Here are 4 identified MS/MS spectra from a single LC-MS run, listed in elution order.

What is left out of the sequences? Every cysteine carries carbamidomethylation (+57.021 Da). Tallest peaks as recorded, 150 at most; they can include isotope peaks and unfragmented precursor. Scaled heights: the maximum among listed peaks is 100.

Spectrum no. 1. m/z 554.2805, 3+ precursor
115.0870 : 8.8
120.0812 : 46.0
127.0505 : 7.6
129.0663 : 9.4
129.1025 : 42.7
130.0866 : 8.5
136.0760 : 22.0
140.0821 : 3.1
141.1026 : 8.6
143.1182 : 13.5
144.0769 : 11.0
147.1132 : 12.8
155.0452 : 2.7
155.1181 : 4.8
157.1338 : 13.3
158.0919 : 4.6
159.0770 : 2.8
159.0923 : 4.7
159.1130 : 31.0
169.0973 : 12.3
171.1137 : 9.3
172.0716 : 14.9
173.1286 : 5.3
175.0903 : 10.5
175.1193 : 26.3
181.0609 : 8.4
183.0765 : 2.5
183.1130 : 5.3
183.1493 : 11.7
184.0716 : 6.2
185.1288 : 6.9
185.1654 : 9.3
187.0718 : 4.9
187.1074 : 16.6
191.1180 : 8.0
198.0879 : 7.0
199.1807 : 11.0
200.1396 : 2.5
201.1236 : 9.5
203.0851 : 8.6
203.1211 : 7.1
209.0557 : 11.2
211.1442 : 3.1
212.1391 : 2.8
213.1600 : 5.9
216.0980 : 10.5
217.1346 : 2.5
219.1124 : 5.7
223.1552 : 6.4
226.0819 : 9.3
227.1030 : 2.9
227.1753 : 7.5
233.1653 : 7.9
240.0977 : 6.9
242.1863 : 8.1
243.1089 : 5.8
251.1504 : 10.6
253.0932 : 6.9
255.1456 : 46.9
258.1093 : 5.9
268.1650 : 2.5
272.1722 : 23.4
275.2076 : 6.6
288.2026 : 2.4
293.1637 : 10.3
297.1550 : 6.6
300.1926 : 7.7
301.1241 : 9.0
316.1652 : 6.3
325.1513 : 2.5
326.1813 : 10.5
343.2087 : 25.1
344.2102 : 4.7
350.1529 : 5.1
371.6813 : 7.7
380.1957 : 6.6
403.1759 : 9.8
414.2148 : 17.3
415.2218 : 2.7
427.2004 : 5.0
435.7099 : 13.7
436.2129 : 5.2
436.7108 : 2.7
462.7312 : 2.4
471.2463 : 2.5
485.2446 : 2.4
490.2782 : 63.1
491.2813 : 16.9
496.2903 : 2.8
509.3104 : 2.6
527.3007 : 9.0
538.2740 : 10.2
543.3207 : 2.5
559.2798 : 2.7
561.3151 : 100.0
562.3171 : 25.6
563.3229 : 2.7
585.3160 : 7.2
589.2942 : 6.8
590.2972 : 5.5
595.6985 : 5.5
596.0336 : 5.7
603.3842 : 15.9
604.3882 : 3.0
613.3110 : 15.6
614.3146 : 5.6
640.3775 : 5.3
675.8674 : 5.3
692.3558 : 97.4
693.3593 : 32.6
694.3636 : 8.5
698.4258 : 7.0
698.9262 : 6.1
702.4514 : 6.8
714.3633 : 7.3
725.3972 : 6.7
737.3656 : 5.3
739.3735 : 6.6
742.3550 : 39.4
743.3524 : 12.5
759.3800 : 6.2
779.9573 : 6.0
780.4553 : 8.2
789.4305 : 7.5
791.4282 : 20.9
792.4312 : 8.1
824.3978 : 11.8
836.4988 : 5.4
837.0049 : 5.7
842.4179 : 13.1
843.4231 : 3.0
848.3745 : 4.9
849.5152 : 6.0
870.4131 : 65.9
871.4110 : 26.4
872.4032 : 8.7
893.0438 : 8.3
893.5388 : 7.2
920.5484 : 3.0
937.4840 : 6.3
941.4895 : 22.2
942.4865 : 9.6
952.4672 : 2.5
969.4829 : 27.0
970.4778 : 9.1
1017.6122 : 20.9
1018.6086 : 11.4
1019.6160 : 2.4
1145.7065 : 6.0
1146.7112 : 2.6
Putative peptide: MDRPIEQVMAFAPR
Confidence: high
Assignments:
y1 +R: 175.1193
y2 +P: 272.1722
y3 +A: 343.2087
y4 +F: 490.2782
y5 +A: 561.3151
y6 +M: 692.3558
y7 +V: 791.4282
b3 +MDR: 403.1759
b5 +PI: 613.3110
b6 +E: 742.3550
b6^2: 371.6813
b7 +Q: 870.4131
b7^2: 435.7099
b8 +V: 969.4829
b8^2: 485.2446
y1-17: 158.0919
y2-17: 255.1456
y3-17: 326.1813
b7-17^2: 427.2004
a5: 585.3160
a6: 714.3633
a7: 842.4179
a8: 941.4895
int(AP-28): 141.1026
int(AP): 169.0973
int(MA-28): 175.0903
int(PI-28): 183.1493
int(AF-28): 191.1180
int(MA): 203.0851
int(PI): 211.1442
int(AF): 219.1124
int(EQ-18): 240.0977
int(EQ): 258.1093
int(FAP): 316.1652
int(MAF): 350.1529
int(RPIE): 496.2903
Imm-F: 120.0812
y3 M+1: 344.2102
b7^2 M+1: 436.2129
b7^2 M+2: 436.7108
y4 M+1: 491.2813
y5 M+1: 562.3171
y5 M+2: 563.3229
b5 M+1: 614.3146
y6 M+1: 693.3593
y6 M+2: 694.3636
b6 M+1: 743.3524
y7 M+1: 792.4312
a7 M+1: 843.4231
b7 M+1: 871.4110
a8 M+1: 942.4865
b8 M+1: 970.4778

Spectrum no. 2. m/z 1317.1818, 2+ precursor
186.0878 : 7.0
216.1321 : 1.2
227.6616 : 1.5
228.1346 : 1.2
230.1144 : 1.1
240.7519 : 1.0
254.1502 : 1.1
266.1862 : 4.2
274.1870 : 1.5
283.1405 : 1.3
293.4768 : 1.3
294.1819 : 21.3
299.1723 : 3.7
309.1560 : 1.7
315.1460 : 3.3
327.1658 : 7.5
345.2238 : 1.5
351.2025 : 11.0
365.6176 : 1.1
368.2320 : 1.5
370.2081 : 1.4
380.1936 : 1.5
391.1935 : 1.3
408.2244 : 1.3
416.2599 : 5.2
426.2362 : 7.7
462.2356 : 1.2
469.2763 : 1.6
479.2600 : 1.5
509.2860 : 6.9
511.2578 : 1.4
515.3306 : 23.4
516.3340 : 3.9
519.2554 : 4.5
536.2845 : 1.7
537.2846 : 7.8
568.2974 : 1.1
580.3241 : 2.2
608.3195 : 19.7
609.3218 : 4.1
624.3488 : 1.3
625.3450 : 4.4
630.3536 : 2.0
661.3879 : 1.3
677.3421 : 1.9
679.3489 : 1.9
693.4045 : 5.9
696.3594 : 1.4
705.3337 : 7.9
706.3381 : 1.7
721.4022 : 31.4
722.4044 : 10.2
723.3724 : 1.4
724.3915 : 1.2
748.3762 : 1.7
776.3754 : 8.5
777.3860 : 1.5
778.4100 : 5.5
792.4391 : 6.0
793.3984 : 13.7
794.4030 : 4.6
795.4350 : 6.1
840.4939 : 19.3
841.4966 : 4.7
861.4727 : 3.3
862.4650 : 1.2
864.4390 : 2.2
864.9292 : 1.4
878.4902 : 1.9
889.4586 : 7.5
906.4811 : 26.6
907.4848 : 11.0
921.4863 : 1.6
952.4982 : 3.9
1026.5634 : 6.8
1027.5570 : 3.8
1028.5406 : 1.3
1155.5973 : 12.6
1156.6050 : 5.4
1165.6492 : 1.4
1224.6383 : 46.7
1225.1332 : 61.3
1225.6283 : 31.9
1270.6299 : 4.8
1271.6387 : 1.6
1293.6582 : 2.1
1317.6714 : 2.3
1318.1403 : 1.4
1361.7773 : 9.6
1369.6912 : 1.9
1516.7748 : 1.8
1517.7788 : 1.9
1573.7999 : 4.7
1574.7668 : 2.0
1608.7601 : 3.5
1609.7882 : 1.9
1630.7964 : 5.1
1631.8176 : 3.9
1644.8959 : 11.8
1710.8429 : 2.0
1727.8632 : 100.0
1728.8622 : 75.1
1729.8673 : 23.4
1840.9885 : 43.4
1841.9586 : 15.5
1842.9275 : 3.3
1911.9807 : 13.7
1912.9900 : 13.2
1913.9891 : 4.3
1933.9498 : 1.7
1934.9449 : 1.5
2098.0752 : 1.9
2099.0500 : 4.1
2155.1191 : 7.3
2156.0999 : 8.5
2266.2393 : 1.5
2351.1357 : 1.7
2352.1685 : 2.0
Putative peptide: ANPPVGWALPGGFVDEGEPLDVAAVR
Confidence: fairly high
Assignments:
y2 +VR: 274.1870
y3 +A: 345.2238
y4 +A: 416.2599
y5 +V: 515.3306
y6 +D: 630.3536
y8 +PL: 840.4939
y10 +GE: 1026.5634
y11 +E: 1155.5973
y12 +D: 1270.6299
y13 +V: 1369.6912
y14 +F: 1516.7748
y15 +G: 1573.7999
y16 +G: 1630.7964
y17 +P: 1727.8632
y17^2: 864.4390
y19 +AL: 1911.9807
y20 +W: 2098.0752
y21 +G: 2155.1191
y24^2 +PPV: 1224.6383
b2 +AN: 186.0878
b3 +P: 283.1405
b4 +P: 380.1936
b5 +V: 479.2600
b6 +G: 536.2845
b8 +WA: 793.3984
b9 +L: 906.4811
y9-17: 952.4982
y17-17: 1710.8429
b5-17: 462.2356
b6-17: 519.2554
b7-17: 705.3337
b8-17: 776.3754
b9-17: 889.4586
a9: 878.4902
int(PVG): 254.1502
int(PPV): 294.1819
int(NPP): 309.1560
int(GWA): 315.1460
int(PPVG): 351.2025
int(NPPV): 408.2244
int(PPVGW): 537.2846
int(PPVGWA): 608.3195
int(PVGWAL): 624.3488
y5 M+1: 516.3340
int(PPVGWA) M+1: 609.3218
b7-17 M+1: 706.3381
b8 M+1: 794.4030
y8 M+1: 841.4966
b9 M+1: 907.4848
y11 M+1: 1156.6050
y24^2 M+1: 1225.1332
y24^2 M+2: 1225.6283
y12 M+1: 1271.6387
y14 M+1: 1517.7788
y17 M+1: 1728.8622
y17 M+2: 1729.8673
y19 M+1: 1912.9900
y19 M+2: 1913.9891

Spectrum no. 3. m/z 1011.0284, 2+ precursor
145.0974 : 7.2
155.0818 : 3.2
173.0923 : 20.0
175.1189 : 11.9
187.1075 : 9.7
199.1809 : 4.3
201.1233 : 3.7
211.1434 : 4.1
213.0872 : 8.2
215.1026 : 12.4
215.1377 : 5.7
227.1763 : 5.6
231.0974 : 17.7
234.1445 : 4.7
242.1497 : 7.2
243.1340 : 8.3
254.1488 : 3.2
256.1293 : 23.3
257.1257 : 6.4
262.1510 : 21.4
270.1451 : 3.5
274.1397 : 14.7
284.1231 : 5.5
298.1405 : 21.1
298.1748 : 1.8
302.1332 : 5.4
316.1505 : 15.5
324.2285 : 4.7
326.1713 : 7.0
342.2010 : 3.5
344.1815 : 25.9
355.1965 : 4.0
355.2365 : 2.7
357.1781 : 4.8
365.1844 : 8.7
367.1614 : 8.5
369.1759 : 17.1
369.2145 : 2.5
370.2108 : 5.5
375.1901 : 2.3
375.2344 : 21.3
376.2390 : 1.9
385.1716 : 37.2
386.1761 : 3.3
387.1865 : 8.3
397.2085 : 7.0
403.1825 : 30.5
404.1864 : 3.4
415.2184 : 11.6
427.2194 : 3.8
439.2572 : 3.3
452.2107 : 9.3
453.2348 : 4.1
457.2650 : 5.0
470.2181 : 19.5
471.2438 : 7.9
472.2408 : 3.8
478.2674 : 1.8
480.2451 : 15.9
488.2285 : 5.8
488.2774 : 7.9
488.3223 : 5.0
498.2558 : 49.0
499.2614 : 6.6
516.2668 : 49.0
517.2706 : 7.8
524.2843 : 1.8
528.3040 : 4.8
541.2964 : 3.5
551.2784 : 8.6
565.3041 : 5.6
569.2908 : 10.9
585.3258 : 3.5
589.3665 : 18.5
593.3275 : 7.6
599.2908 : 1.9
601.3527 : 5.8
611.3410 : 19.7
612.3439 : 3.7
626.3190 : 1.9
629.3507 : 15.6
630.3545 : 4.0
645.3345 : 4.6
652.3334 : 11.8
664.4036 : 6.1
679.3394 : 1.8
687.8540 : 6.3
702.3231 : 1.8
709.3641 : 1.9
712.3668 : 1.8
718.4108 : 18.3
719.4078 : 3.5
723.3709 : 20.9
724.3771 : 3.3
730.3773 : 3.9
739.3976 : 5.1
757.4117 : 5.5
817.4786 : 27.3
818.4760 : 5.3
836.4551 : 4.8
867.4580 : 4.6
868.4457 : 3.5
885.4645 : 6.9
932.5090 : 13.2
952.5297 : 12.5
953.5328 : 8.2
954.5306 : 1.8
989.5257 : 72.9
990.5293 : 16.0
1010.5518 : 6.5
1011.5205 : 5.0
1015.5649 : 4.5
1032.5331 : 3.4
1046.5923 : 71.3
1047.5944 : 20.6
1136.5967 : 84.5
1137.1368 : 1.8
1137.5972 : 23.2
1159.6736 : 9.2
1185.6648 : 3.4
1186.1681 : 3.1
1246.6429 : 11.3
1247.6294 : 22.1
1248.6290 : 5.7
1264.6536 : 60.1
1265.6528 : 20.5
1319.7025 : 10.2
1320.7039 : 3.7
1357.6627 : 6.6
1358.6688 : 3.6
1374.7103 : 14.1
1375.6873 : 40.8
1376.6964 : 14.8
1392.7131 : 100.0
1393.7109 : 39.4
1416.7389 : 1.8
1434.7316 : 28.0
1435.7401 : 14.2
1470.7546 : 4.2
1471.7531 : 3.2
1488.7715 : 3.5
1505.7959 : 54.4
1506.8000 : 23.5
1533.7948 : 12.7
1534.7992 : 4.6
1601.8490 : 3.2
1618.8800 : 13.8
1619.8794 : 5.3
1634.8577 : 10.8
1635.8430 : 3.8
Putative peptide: TATELIQQFGDVETLLSR
Confidence: high
Assignments:
y1 +R: 175.1189
y2 +S: 262.1510
y3 +L: 375.2344
y4 +L: 488.3223
y5 +T: 589.3665
y6 +E: 718.4108
y7 +V: 817.4786
y8 +D: 932.5090
y9 +G: 989.5257
y10 +F: 1136.5967
y11 +Q: 1264.6536
y12 +Q: 1392.7131
y13 +I: 1505.7959
y14 +L: 1618.8800
b2 +TA: 173.0923
b3 +T: 274.1397
b4 +E: 403.1825
b5 +L: 516.2668
b6 +I: 629.3507
b7 +Q: 757.4117
b8 +Q: 885.4645
b9 +F: 1032.5331
y11-18: 1246.6429
y11-17: 1247.6294
y12-18: 1374.7103
y12-17: 1375.6873
y12-18^2: 687.8540
y13-17: 1488.7715
y14-17: 1601.8490
b2-18: 155.0818
b3-18: 256.1293
b4-18: 385.1716
b5-18: 498.2558
b6-18: 611.3410
b7-18: 739.3976
b8-18: 867.4580
b8-17: 868.4457
a2: 145.0974
a4: 375.1901
a6: 601.3527
int(LI-28): 199.1809
int(LS): 201.1233
int(TE-18): 213.0872
int(TL): 215.1377
int(LI): 227.1763
int(TE): 231.0974
int(IQ): 242.1497
int(EL): 243.1340
int(QQ): 257.1257
int(ATE-18): 284.1231
int(ATE): 302.1332
int(TEL-18): 326.1713
int(TEL): 344.1815
int(LIQ): 355.2365
int(IQQ): 370.2108
int(ATEL): 415.2184
int(TELI): 457.2650
y3 M+1: 376.2390
b4-18 M+1: 386.1761
b4 M+1: 404.1864
b5-18 M+1: 499.2614
b5 M+1: 517.2706
b6-18 M+1: 612.3439
b6 M+1: 630.3545
y6 M+1: 719.4078
y7 M+1: 818.4760
y9 M+1: 990.5293
y10 M+1: 1137.5972
y11-17 M+1: 1248.6290
y11 M+1: 1265.6528
y12-17 M+1: 1376.6964
y12 M+1: 1393.7109
y13 M+1: 1506.8000
y14 M+1: 1619.8794
Likely co-fragmented peptide: DVTATVDCIPLIASSIMSK, charge 2, m/z 1011.02; its peaks: b2 215.1026, y2 234.1445, b3 316.1505, y3 365.1844, b4 387.1865, y4 478.2674, y5 565.3041, y6 652.3334, y7 723.3709, y8 836.4551, y10 1046.5923, y11 1159.6736, y12 1319.7025, y13 1434.7316, y14 1533.7948, y15 1634.8577

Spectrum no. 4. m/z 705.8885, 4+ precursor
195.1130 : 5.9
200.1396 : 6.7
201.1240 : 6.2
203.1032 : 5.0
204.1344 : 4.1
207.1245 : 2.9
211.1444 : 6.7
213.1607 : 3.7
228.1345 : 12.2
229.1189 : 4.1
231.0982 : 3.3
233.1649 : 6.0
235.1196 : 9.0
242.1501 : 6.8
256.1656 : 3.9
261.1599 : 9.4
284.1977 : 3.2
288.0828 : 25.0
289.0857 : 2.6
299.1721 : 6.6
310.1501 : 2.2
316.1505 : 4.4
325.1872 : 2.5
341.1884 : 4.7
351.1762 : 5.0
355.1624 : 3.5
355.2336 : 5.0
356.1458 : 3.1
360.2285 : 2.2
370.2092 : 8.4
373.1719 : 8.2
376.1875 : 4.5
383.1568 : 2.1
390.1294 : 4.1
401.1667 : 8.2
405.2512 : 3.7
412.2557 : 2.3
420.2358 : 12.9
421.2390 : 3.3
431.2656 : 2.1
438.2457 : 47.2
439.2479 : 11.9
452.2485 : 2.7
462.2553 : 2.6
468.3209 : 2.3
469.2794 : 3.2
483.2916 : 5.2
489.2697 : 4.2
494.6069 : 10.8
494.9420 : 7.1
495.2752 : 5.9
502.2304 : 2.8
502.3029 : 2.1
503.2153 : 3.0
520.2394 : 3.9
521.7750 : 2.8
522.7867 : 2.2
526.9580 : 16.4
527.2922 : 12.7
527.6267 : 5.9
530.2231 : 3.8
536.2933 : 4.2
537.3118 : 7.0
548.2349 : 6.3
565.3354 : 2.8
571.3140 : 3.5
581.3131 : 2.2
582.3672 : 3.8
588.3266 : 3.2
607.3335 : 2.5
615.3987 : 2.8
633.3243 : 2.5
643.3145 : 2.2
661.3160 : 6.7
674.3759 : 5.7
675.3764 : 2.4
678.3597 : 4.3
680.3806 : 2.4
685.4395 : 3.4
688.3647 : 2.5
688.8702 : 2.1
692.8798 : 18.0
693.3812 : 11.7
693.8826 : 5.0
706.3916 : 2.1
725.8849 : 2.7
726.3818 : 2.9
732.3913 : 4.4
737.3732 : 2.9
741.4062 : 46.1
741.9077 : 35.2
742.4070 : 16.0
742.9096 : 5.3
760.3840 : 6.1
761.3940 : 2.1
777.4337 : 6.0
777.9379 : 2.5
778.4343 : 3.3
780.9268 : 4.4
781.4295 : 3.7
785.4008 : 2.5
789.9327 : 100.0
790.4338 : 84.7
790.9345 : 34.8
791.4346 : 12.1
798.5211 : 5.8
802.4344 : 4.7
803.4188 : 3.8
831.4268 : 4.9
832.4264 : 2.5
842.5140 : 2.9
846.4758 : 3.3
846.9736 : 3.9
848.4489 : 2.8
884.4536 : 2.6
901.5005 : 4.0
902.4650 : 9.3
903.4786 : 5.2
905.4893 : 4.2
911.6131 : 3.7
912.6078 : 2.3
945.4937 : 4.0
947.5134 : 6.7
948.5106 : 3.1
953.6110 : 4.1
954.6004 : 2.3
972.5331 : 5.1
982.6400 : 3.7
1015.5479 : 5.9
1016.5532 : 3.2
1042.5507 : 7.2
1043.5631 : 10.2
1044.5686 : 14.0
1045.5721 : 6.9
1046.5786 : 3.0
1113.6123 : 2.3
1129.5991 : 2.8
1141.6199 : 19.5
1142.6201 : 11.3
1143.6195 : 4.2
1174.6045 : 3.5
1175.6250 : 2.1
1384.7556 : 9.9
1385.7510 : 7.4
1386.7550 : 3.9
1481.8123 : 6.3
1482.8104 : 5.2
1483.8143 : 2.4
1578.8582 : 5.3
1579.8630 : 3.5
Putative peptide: GDDLFLVAALNIPPPLMAAVQHVPHGK
Confidence: high
Assignments:
y2 +GK: 204.1344
y4 +PH: 438.2457
y5 +V: 537.3118
y6 +H: 674.3759
y7 +Q: 802.4344
y8 +V: 901.5005
y9 +A: 972.5331
y11 +MA: 1174.6045
y13 +PL: 1384.7556
y13^2: 692.8798
y13^3: 462.2553
y14 +P: 1481.8123
y14^2: 741.4062
y14^3: 494.6069
y15 +P: 1578.8582
y15^2: 789.9327
y15^3: 526.9580
y16^2 +I: 846.4758
b3 +GDD: 288.0828
b4 +L: 401.1667
b5 +F: 548.2349
b6 +L: 661.3160
b7 +V: 760.3840
b8 +A: 831.4268
b9 +A: 902.4650
b10 +L: 1015.5479
b11 +N: 1129.5991
y4-18: 420.2358
y7-17: 785.4008
b4-18: 383.1568
b5-18: 530.2231
b6-18: 643.3145
b9-18: 884.4536
a4: 373.1719
a5: 520.2394
a6: 633.3243
a7: 732.3913
int(PP): 195.1130
int(LN-28): 200.1396
int(DL-28): 201.1240
int(PH-28): 207.1245
int(IP): 211.1444
int(LV): 213.1607
int(LN): 228.1345
int(DL): 229.1189
int(LF-28): 233.1649
int(PH): 235.1196
int(VAA): 242.1501
int(AAL): 256.1656
int(LF): 261.1599
int(LVA): 284.1977
int(ALN): 299.1721
int(NIP): 325.1872
int(LVAA): 355.2336
int(FLV): 360.2285
int(AALN): 370.2092
int(DLF): 376.1875
int(IPPP): 405.2512
int(ALNI): 412.2557
int(FLVA): 431.2656
int(DLFL): 489.2697
int(PPPLM): 536.2933
int(PPLMAA): 581.3131
b3 M+1: 289.0857
y4-18 M+1: 421.2390
y4 M+1: 439.2479
y14^3 M+1: 494.9420
y14^3 M+2: 495.2752
y15^3 M+1: 527.2922
y15^3 M+2: 527.6267
y6 M+1: 675.3764
y13^2 M+1: 693.3812
y13^2 M+2: 693.8826
y14^2 M+1: 741.9077
y14^2 M+2: 742.4070
y14^2 M+3: 742.9096
b7 M+1: 761.3940
y15^2 M+1: 790.4338
y15^2 M+2: 790.9345
y15^2 M+3: 791.4346
b8 M+1: 832.4264
y16^2 M+1: 846.9736
b10 M+1: 1016.5532
y13 M+1: 1385.7510
y13 M+2: 1386.7550
y14 M+1: 1482.8104
y14 M+2: 1483.8143
y15 M+1: 1579.8630

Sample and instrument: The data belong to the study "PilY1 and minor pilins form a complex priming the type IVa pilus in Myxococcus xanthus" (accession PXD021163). The sample under study is from Myxococcus xanthus DK 1622. The sample was digested using trypsin. The mass spectrometer was Q Exactive.